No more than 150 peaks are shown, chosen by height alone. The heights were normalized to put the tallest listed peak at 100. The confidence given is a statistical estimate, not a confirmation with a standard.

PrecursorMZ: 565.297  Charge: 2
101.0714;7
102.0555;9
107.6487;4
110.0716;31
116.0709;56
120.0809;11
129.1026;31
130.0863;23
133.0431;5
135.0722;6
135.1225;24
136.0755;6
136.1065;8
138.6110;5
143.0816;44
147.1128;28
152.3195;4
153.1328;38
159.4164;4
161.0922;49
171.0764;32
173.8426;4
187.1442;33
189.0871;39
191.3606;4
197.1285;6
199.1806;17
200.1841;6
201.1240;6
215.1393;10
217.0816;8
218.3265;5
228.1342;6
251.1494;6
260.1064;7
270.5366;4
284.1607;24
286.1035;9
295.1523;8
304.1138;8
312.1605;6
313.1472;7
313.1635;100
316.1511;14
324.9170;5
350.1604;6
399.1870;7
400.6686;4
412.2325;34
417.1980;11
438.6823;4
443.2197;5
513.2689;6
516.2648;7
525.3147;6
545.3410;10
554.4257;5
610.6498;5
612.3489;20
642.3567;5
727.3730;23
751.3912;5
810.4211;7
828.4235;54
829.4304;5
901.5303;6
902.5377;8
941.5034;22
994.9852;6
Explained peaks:
153.1328 y1
313.1635 y2
412.2325 y3
525.3147 y4
612.3489 y5
727.3730 y6
828.4235 y7
941.5034 y8
189.0871 b2
135.1225 y1-H2O
136.1065 y1-NH3
295.1523 y2-H2O
513.2689 y9-NH3++
171.0764 b2-H2O
284.1607 b3-H2O
161.0922 a2
187.1442 TL-CO internal
197.1285 TL-H2O internal
201.1240 SL internal
215.1393 TL internal
217.0816 TD internal
260.1064 VC[+57.0215] internal
286.1035 TDS-H2O internal
304.1138 TDS internal
316.1511 DSL internal
417.1980 LTDS internal
133.0431 C(cam) immonium
829.4304 y7 iso1
Hits: {"STLTDSLVC[+57.0215]K[+6.0201]": "almost certain"}
Cleavages seen: 8 of 9
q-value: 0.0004
Protein: Elongation factor 2 (Eef2, P58252)
Location: 33-42

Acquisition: The sample material stems from Mus musculus. Sample conditions: treatment: germ-free. Proteolysis: trypsin. Precursor fragmentation: HCD.